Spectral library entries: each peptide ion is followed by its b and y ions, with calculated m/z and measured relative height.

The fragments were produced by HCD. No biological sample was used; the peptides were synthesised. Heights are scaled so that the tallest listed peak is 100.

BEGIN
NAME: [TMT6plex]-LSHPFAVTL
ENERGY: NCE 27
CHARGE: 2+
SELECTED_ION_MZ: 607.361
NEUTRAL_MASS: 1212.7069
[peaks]
233.150 9% [y2]
332.218 1% [y3]
332.703 2% [b4²⁺]
406.237 25% [b5²⁺]
430.286 2% [b2]
441.755 100% [b6²⁺]
491.290 97% [b7²⁺]
541.813 31% [b8²⁺]
550.324 1% [y5]
567.345 30% [b3]
647.376 10% [y6]
811.466 4% [b5]
882.503 4% [b6]
981.572 5% [b7]
END

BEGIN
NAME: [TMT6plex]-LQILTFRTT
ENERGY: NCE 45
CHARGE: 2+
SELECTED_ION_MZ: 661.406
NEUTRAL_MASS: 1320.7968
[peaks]
120.066 7% [y1]
343.254 55% [b1]
377.214 6% [y3]
471.313 100% [b2]
524.283 6% [y4]
551.353 5% [b7²⁺]
584.397 56% [b3]
601.877 1% [b8²⁺]
625.330 5% [y5]
697.481 26% [b4]
738.414 5% [y6]
798.529 12% [b5]
851.499 4% [y7]
979.557 5% [y8]
END

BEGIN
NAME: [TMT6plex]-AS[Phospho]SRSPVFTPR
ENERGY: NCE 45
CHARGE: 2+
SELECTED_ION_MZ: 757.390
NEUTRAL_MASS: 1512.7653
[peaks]
175.119 100% [y1]
272.172 79% [y2]
301.207 52% [b1]
373.219 11% [y3]
520.288 15% [y4]
523.791 7% [y9²⁺]
619.356 6% [y5]
716.409 32% [y6]
803.441 22% [y7]
END

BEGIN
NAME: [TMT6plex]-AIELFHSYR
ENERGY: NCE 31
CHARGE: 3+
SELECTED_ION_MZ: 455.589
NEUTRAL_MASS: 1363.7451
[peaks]
175.119 16% [y1]
281.640 59% [y4²⁺]
301.207 10% [b1]
338.182 8% [y2]
355.174 11% [y5²⁺]
411.716 6% [y6²⁺]
414.291 30% [b2]
425.214 73% [y3]
470.776 2% [b6²⁺]
514.292 2% [b7²⁺]
532.780 2% [y8²⁺]
543.334 100% [b3]
562.273 71% [y4]
656.418 78% [b4]
709.342 30% [y5]
803.486 32% [b5]
822.426 8% [y6]
951.468 2% [y7]
END

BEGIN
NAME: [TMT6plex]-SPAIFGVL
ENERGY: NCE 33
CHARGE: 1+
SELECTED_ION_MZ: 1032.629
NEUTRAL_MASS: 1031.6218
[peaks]
231.170 2% [y2]
317.202 65% [b1]
414.255 2% [b2]
435.260 3% [y4]
485.292 81% [b3]
598.376 100% [b4]
716.434 14% [y7]
745.445 45% [b5]
802.466 54% [b6]
901.534 34% [b7]
END